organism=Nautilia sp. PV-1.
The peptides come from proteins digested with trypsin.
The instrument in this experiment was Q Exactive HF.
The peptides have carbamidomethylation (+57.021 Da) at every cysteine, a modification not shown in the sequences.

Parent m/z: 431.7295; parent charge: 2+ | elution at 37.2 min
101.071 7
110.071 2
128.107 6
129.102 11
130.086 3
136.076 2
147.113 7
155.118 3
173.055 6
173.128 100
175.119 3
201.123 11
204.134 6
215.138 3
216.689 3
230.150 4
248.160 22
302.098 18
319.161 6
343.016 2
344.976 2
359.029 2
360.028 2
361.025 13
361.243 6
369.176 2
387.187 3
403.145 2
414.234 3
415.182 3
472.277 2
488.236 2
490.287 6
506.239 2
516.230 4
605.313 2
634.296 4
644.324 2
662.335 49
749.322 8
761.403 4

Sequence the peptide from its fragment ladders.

The precursor ion (m/z 431.7295, charge 2+) has a neutral mass of 861.444 Da.

Reading from the C-terminal end, the y series starts at water plus a proton (19.018):
y1 147.113: +128.095 = K
y2 248.160: +101.047 = T
y3 361.243: +113.083 = L/I
y4 490.287: +129.044 = E
y5 605.313: +115.026 = D
y6 662.335: +57.022 = G
y7 761.403: +99.068 = V
Taking the last y ion from MH+ leaves 101.05 = T

The peptide in the match is TVGDEITK, at 861.444 Da by calculation. The mass differences alone cannot distinguish L from I.

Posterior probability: 0.99
Interpreted peaks: 129.102 = y1-H2O | 130.086 = y1-NH3 | 147.113 = y1 | 173.055 = int. GD | 173.128 = a2 | 201.123 = b2 | 215.138 = int. IT | 230.150 = a3 | 248.160 = y2 | 302.098 = int. GDE | 361.243 = y3 | 415.182 = int. GDEI | 472.277 = y4-H2O | 490.287 = y4 | 605.313 = y5 | 644.324 = y6-H2O | 662.335 = y6 | 761.403 = y7